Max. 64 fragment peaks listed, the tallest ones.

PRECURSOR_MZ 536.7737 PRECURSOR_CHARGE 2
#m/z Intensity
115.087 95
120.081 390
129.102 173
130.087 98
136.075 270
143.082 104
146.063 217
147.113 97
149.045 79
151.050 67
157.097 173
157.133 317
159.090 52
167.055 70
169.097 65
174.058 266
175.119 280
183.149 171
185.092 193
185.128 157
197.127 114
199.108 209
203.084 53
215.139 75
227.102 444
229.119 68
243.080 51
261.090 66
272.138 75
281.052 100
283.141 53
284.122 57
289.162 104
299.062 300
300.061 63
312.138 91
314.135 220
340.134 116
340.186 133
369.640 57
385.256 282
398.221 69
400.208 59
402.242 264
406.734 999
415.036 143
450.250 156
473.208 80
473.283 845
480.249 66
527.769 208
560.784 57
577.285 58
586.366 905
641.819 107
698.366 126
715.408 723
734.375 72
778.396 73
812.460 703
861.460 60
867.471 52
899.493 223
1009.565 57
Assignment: (+42.01)-MSPEIALNR (very high, 99%)
Chemical formula: C45H77N13O15S; Intensity explained: 67%; Backbone bonds with an ion: 8 of 8; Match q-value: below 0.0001; Source protein: BRISC and BRCA1-A complex member 2 (Babam2, A0A8C2N4L5); Residues: 1-9; Observed mass: 1071.533 Da; Residues whose order the peaks leave open: none
Explained peaks: 146.06 a1 | 157.10 SP-CO internal | 157.13 IA-CO internal | 174.06 b1 | 175.12 y1 | 185.09 SP internal | 185.13 IA internal | 199.11 PE-CO internal | 227.10 PE internal | 243.08 b2-H2O | 261.09 b2 | 272.14 y2-NH3 | 289.16 y2 | 314.14 SPE internal | 340.13 b3-H2O | 340.19 PEI internal | 398.22 y7-NH3++ | 402.24 y3 | 406.73 y7++ | 450.25 y8++ | 473.28 y4 | 527.77 p-H2O++ | 586.37 y5 | 715.41 y6 | 812.46 y7 | 899.49 y8

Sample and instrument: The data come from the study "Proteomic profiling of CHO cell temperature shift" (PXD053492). The origin of the sample is Cricetulus griseus. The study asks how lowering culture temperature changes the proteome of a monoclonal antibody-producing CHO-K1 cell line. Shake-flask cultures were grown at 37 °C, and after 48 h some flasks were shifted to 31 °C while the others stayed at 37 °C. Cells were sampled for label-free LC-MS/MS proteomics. The sample: strain: CHO-K1 (monoclonal antibody producing); material: cells; medium: SFM-II; treatment: temperature shift to 31 °C. The digestion used trypsin. Instrument: Orbitrap Eclipse; fragmentation: HCD.